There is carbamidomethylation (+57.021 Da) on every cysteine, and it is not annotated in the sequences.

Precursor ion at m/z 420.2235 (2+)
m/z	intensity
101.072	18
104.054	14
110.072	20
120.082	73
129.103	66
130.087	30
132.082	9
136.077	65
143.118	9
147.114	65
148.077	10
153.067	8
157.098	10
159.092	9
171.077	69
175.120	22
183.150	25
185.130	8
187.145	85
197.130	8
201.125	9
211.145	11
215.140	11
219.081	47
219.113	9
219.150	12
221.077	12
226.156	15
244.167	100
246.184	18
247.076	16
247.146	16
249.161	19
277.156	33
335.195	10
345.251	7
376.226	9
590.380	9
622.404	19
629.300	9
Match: PLYMSTK (prob. 85%)
Modified residues: none | Elemental formula: C38H62N8O11S | Calculated mass: 838.4259 Da | Error: +7.8 ppm | Matched intensity: 29% | Source protein: Isocitrate dehydrogenase [NADP] (IDP1, A0A1D8PHH7) | Location: 234-240 | Species: Candida albicans | Specificity: one end was not made by the enzyme
Ions assigned:
101.072	18	none
104.054	14	Imm-M
110.072	20	none
120.082	73	none
129.103	66	y1-H2O
130.087	30	y1-NH3
132.082	9	none
136.077	65	Imm-Y
143.118	9	none
147.114	65	y1
148.077	10	none
153.067	8	none
157.098	10	none
159.092	9	none
171.077	69	none
175.120	22	none
183.150	25	a2
185.130	8	none
187.145	85	none
197.130	8	none
201.125	9	none
211.145	11	b2
215.140	11	none
219.081	47	none
219.113	9	none
219.150	12	none
221.077	12	none
226.156	15	none
244.167	100	none
246.184	18	none
247.076	16	none
247.146	16	none
249.161	19	none
277.156	33	none
335.195	10	y3
345.251	7	none
376.226	9	none
590.380	9	none
622.404	19	none
629.300	9	y5

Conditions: Organism of origin: Candida albicans. Proteins were subjected to digestion with trypsin. Fragment spectra were generated by HCD and measured on LTQ Orbitrap Elite.